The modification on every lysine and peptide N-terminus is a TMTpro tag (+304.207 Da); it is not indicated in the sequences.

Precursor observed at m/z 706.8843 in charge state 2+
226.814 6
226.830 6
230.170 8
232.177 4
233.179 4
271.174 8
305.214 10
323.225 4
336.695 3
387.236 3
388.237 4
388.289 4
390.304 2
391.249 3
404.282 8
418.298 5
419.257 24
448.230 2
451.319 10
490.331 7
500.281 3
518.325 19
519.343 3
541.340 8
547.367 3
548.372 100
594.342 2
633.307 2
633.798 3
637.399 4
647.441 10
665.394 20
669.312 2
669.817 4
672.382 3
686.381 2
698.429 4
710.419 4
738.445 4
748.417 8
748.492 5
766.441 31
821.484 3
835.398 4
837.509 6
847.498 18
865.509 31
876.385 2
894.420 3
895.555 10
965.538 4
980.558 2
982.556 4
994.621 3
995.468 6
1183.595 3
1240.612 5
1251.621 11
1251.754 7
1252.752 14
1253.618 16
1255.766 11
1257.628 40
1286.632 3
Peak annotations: 448.230 is y3 +WSR, 633.307 is y5 +GQ, 894.420 is y7 +FN, 995.468 is y8 +T, 418.298 is b1 +L, 519.343 is b2 +T, 965.538 is b6, 390.304 is a1, 305.214 is intact tag
Proposed peptide: LTFNGQWSR - 0.90
Mods: only the fixed ones | Formula: C58[13C]7H98N16[15N]2O17 | Calculated monoisotopic mass: 1411.7533 Da | Explained intensity: 7% | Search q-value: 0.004 | Order taken from the database: F3-N4, G5-Q6, W7-R9
Probably mixed in: NVFTVPK/2 at m/z 706.94, with 451.319 is y1, 518.325 is b2, 548.372 is y2, 647.441 is y3, 665.394 is b3, 748.492 is y4, 766.441 is b4, 865.509 is b5, 895.555 is y5, 994.621 is y6

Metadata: Enzyme used for proteolysis: trypsin. Source instrument: Orbitrap Fusion Lumos.